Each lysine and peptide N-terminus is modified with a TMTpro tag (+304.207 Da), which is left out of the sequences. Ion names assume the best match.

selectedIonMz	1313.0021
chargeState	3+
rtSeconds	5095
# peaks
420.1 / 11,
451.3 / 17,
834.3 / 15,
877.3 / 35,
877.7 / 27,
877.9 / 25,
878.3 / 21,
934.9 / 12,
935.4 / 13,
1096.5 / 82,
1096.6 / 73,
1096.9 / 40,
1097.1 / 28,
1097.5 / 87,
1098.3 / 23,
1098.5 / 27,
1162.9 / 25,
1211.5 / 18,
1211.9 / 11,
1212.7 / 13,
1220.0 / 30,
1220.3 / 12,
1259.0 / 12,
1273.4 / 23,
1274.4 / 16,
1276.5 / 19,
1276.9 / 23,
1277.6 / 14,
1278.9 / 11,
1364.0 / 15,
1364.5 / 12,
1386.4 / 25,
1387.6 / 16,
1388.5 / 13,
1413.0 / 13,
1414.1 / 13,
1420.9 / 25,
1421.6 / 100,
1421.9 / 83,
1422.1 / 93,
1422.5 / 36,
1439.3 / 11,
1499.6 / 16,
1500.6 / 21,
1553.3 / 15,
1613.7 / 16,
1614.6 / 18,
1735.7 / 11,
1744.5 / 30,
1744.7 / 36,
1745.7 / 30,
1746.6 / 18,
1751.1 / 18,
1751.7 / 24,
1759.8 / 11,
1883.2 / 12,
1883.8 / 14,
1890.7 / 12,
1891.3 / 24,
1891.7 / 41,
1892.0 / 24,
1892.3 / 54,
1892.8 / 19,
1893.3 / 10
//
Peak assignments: 451.3 = y1 +K; 1096.5 = y7; 1211.5 = y8 +N(+0.98); 877.3 = y12++; 934.9 = y13++ +N(+0.98); 1097.5 = y16++ +PNL; 1162.9 = y17++ +M; 1220.0 = y18++ +N; 1759.8 = y27++; 420.1 = b1 +D; 834.3 = b5; 1273.4 = b8 +FYE; 1386.4 = b9 +I; 1499.6 = b10 +L; 1613.7 = b11 +N; 1744.7 = b12 +M; 1364.0 = b20++; 1421.6 = b21++ +N(+0.98); 1276.5 = y19++ or b19-H2O++; 1274.4 = b8 isotope; 1614.6 = b11 isotope; 1745.7 = b12 isotope
Sequences that fit:
1) DQQSAFYEILNMPNLN(+0.98)EEQRN(+0.98)GFIQSLK, low, 45%
2) DQQSAFYEILNMPNLNEEQRN(+0.98)GFIQ(+0.98)SLK, very low, 20%
3) DQQSAFYEILNMPNLNEEQ(+0.98)RN(+0.98)GFIQSLK, very low, 20%
Source protein: Immunoglobulin G-binding protein A (spa, P38507) | Position in protein: 103-130 | Protein's organism: Staphylococcus aureus

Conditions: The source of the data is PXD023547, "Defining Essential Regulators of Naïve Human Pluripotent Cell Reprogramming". The sample material stems from Homo sapiens. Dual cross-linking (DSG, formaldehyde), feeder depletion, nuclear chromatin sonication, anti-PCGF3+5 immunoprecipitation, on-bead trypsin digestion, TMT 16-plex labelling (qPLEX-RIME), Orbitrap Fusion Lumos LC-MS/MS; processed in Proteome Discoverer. Conditions of this sample: material: pluripotent stem cell chromatin; extract: anti-PCGF3+5 chromatin immunoprecipitation (RIME). Peptides were generated by digestion with trypsin. The mass spectrometer used was Orbitrap Fusion Lumos, with CID as the fragmentation method. Fragment masses are of low resolution, good to about 0.5 m/z.